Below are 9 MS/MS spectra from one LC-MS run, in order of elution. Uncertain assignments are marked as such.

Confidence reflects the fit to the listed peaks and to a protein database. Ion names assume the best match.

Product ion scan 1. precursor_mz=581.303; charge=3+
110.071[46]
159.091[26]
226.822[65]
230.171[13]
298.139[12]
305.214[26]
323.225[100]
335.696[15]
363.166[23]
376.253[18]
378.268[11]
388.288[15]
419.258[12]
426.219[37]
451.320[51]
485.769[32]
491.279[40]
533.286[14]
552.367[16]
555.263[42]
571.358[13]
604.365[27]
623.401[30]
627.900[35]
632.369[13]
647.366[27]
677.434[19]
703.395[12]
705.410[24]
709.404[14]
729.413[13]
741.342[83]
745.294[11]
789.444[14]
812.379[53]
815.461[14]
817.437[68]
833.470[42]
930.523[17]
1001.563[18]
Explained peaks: 110.071: Imm-H | 159.091: Imm-W | 305.214: cleaved tag | 426.219: y3 | 555.263: y4 | 703.395: b4-NH3 | 741.342: y5 | 789.444: a5 | 812.379: y6 | 817.437: b5 | 930.523: b6 | 1001.563: b7
Putative peptide: (+304.21)-QVSTN(-17.03)LAWEHNR
Confidence: weak, 40%
Not ruled out: (+304.21)-Q(-17.03)VSTNLAWEHNR (very weak, 35%)
Localization is not certain.
Measured neutral mass: 1740.887 Da

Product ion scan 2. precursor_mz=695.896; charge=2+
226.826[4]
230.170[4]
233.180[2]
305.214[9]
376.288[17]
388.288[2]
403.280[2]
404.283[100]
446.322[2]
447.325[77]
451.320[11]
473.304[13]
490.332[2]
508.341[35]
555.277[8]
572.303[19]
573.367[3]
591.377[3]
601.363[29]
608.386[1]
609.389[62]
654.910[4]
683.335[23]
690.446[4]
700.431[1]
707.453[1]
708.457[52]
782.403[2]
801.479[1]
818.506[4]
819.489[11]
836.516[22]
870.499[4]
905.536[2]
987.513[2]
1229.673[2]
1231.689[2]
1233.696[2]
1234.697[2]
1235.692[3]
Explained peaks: 305.214: cleaved tag | 376.288: a1 | 404.283: b1 | 451.320: y1 | 490.332: y2-H2O | 508.341: y2 | 555.277: b2 | 591.377: y3-H2O | 609.389: y3 | 683.335: b3 | 690.446: y4-H2O | 708.457: y4 | 782.403: b4 | 818.506: y5-H2O | 819.489: y5-NH3 | 836.516: y5 | 987.513: y6
Putative peptide: (+304.21)-VC(+47.98)QVTGK(+304.21)
Confidence: strong, 90%
Modified residues: a TMTpro tag on the N-terminus, trioxidation on C2 and a TMTpro tag on K7 | Elemental formula: C46[13C]14H105N11[15N]4O19S | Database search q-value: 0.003 | Measured neutral mass: 1389.777 Da | Order taken from the database: none

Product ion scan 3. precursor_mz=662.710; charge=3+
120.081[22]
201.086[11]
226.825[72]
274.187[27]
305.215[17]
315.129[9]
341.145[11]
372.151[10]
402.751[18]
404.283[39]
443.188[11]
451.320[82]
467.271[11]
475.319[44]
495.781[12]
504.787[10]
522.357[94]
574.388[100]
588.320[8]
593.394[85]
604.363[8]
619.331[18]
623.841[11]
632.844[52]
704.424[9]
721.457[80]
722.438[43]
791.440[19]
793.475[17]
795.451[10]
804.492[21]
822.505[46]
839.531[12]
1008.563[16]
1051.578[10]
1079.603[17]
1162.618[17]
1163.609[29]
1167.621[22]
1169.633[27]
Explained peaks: 120.081: Imm-F | 201.086: internal-AE | 305.215: cleaved tag | 315.129: internal-NAE | 372.151: internal-Q(+0.98)GAN | 404.283: b1 | 451.320: y1 | 475.319: b2 | 522.357: y2 | 574.388: b3 | 593.394: y3 | 704.424: y4-H2O | 721.457: b4 | 722.438: y4 | 793.475: y5 | 804.492: b5-H2O | 822.505: b5 | 1008.563: b7 | 1079.603: b8
Putative peptide: (+304.21)-VAVFTQ(+0.98)GANAEAAK(+304.21)
Confidence: strong, 95%
Modified residues: a TMTpro tag on the N-terminus, deamidation on Q6 and a TMTpro tag on K14 | Elemental formula: C76[13C]14H146N18[15N]4O27 | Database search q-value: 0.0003 | Measured neutral mass: 1985.108 Da | Order taken from the database: Q6-G7

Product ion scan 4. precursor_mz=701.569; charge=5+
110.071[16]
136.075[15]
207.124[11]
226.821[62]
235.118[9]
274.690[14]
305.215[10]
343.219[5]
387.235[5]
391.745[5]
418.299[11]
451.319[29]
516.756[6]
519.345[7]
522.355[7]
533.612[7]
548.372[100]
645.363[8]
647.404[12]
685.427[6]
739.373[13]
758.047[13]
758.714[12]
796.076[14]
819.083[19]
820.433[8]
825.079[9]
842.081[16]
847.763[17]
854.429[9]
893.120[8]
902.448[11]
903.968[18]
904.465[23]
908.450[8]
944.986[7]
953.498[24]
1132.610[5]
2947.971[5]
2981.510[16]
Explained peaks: 110.071: Imm-H | 136.075: Imm-Y | 207.124: internal-PH-CO | 235.118: internal-PH | 274.690: y2^2 | 305.215: cleaved tag | 343.219: y3^2 | 391.745: y4^2 | 418.299: b1 | 451.319: y1 | 519.345: b2 | 533.612: y12^3 | 548.372: y2 | 645.363: y9^2 | 647.404: b3 | 685.427: y3 | 758.047: b17^3 | 903.968: b12^2 | 904.465: b12^2 isotope | 944.986: b13-NH3^2 | 953.498: b13^2 | 1132.610: b7
Putative peptide: (+304.21)-LTQEQLDNFRQEVHGN(+0.98)GLSSYPHPK(+304.21)
Confidence: weak, 40%
Measured neutral mass: 3502.809 Da

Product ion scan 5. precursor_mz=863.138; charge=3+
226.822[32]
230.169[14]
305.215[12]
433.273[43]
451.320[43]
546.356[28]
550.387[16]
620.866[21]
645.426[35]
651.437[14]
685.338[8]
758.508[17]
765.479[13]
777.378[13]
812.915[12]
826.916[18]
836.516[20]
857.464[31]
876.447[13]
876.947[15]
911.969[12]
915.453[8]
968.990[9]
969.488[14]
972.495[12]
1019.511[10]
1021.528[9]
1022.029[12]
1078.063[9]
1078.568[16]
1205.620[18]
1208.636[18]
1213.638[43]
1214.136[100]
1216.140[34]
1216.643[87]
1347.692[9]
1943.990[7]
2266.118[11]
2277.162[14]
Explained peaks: -
Putative peptide: unidentified
Measured neutral mass: 2586.392 Da

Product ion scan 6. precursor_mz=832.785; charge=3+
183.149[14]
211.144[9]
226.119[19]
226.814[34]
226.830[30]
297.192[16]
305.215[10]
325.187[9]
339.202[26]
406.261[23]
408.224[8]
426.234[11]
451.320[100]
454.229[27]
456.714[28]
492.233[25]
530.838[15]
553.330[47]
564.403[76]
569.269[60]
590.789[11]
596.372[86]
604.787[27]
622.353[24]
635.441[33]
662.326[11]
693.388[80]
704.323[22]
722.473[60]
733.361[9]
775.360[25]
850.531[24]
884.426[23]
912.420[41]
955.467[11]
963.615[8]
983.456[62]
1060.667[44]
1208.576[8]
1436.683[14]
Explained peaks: 183.149: internal-PL-CO | 211.144: internal-PL | 226.119: internal-APG | 305.215: cleaved tag | 325.187: internal-PGAV | 339.202: internal-PLQ | 406.261: b1 | 426.234: internal-PLQS | 451.320: y1 | 454.229: internal-PGAVE | 456.714: b5^2 | 492.233: b6^2 | 530.838: y7^2 | 553.330: b2 | 564.403: y2 | 569.269: b8^2 | 604.787: b9^2 | 635.441: y3 | 704.323: b3 | 722.473: y4 | 775.360: b4 | 850.531: y5 | 884.426: a5 | 912.420: b5 | 955.467: a6 | 963.615: y6 | 983.456: b6 | 1060.667: y7 | 1208.576: b9 | 1436.683: b11
Putative peptide: (+304.21)-TFC(+47.98)AHAPGAVEPLQSAIK(+304.21)
Confidence: strong, 90%
Modified residues: a TMTpro tag on the N-terminus, trioxidation on C3 and a TMTpro tag on K18 | Elemental formula: C98[13C]14H180N24[15N]4O33S | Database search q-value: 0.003 | Measured neutral mass: 2495.333 Da | Order taken from the database: P7-G8, V10-E11

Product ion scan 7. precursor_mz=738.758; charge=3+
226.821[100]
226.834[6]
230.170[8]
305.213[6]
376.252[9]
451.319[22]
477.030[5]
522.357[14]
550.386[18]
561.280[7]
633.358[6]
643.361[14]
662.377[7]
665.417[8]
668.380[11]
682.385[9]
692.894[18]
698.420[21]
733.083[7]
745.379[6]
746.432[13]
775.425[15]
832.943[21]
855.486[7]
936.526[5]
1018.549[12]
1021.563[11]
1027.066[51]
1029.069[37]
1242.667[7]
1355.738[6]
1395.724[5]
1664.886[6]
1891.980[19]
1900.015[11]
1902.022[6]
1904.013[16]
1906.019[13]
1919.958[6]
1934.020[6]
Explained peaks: 305.213: cleaved tag | 376.252: b1 | 451.319: y1 | 550.386: y2 | 633.358: b4 | 665.417: y3 | 733.083: prec-NH3^3 | 746.432: b5 | 855.486: y14^2 | 1242.667: y9 | 1355.738: y10 | 1664.886: b14
Putative peptide: (+304.21)-AEGALLINAVGVDDVK(+304.21) plus a sodium ion in place of a proton (+21.982 Da), site not determined
Confidence: strong, 90%
Measured neutral mass: 2213.252 Da

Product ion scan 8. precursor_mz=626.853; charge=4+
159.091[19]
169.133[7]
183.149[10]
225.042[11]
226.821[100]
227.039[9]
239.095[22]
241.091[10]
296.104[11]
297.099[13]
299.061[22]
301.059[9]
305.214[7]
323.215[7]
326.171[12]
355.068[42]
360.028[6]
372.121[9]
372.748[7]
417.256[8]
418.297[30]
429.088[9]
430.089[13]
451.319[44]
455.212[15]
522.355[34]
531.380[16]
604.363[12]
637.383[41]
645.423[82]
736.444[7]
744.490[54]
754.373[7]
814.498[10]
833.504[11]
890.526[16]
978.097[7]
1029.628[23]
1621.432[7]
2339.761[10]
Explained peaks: 305.214: cleaved tag | 326.171: internal-PID | 417.256: y5^2 | 418.297: b1 | 451.319: y1 | 455.212: internal-EPID | 522.355: y2 | 531.380: b2 | 637.383: y3 | 645.423: b3 | 736.444: y4 | 744.490: b4 | 833.504: y5 | 890.526: y6 | 1029.628: b7
Putative peptide: (+304.21)-IINVVGEPIDEMGPVN(+0.98)AK(+304.21)
Confidence: very strong, 99%
Modified residues: a TMTpro tag on the N-terminus, deamidation on N16 and a TMTpro tag on K18 | Elemental formula: C99[13C]14H188N22[15N]4O34S | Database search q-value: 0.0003 | Measured neutral mass: 2503.383 Da | Order taken from the database: V5-E7, P8-M12

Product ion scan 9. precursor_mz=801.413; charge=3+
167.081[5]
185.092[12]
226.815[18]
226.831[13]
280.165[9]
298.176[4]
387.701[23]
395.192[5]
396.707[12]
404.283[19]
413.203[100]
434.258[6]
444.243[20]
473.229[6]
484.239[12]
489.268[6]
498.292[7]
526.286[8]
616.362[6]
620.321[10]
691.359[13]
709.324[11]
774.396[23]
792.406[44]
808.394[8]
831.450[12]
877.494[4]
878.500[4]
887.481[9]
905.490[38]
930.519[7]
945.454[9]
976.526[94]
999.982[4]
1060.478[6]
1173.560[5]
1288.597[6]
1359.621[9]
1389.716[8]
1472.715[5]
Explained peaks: 404.283: b1 | 473.229: y8^2 | 616.362: b3 | 709.324: y6 | 808.394: y7 | 831.450: b5 | 930.519: b6 | 945.454: y8 | 999.982: y18^2 | 1060.478: y9 | 1173.560: y10 | 1288.597: y11 | 1359.621: y12 | 1472.715: y13
Putative peptide: (+304.21)-VPDSQVLADLDHVASW(+31.99)ASR
Confidence: moderate, 80%
Measured neutral mass: 2401.217 Da

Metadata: Digested with trypsin. Instrument | Orbitrap Fusion Lumos.